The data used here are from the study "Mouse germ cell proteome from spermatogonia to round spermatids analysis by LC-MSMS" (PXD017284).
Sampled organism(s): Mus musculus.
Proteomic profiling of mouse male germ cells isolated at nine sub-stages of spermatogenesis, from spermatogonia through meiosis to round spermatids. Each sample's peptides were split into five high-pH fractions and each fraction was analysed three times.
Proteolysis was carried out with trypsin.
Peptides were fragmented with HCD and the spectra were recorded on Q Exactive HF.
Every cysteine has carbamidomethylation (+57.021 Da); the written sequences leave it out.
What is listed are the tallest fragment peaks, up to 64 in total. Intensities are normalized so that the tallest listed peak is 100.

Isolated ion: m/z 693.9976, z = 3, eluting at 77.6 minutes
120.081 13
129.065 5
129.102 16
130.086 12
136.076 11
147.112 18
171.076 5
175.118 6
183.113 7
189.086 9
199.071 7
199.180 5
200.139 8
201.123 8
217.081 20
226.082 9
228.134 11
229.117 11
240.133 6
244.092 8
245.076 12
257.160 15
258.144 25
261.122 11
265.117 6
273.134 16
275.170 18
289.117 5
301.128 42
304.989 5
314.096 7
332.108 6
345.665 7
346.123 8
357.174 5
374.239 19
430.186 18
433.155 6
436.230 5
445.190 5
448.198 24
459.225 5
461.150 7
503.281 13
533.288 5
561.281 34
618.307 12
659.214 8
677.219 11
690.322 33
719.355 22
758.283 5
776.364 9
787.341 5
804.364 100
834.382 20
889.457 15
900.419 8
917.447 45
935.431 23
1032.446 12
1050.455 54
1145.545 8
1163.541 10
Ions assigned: 120.081 (F immonium) | 129.102 (y1-H2O+) | 130.086 (y1-NH3+) | 136.076 (Y immonium) | 147.112 (y1+) | 189.086 (internal DT-CO) | 199.071 (internal DT-H2O) | 200.139 (internal NL-CO) | 201.123 (internal LD-CO) | 217.081 (internal DT) | 226.082 (internal EN-H2O) | 228.134 (internal NL) | 229.117 (internal LD) | 244.092 (internal EN) | 245.076 (internal DE) | 257.160 (y2-H2O+) | 258.144 (y2-NH3+) | 273.134 (a2+) | 275.170 (y2+) | 301.128 (b2+) | 314.096 (internal DTD-H2O) | 332.108 (internal DTD) | 345.665 (b5++) | 346.123 (internal TDE) | 357.174 (internal LEN) | 374.239 (y3+) | 430.186 (b3-H2O+) | 433.155 (internal DTDT) | 445.190 (internal LDTD) | 448.198 (b3+) | 459.225 (b7++) | 461.150 (internal DTDE) | 503.281 (y4+) | 533.288 (a4+) | 561.281 (b4+) | 618.307 (y5+) | 690.322 (b5+) | 719.355 (y6+) | 787.341 (b6-NH3+) | 804.364 (b6+) | 834.382 (y7+) | 889.457 (a7+) | 900.419 (b7-NH3+) | 917.447 (b7+) | 935.431 (y8+) | 1032.446 (y9-H2O+) | 1050.455 (y9+) | 1163.541 (y10+)
First choice: HYFLENLLDTDTDEVQK
Posterior probability: 99%
Modifications: none
Molecular formula: C92H138N22O33
Error: -4.2 ppm
Share of listed intensity explained: 89%
Cleavages seen: 15 of 16
Measured neutral mass: 2078.971 Da
Order not shown by the fragments: H1-Y2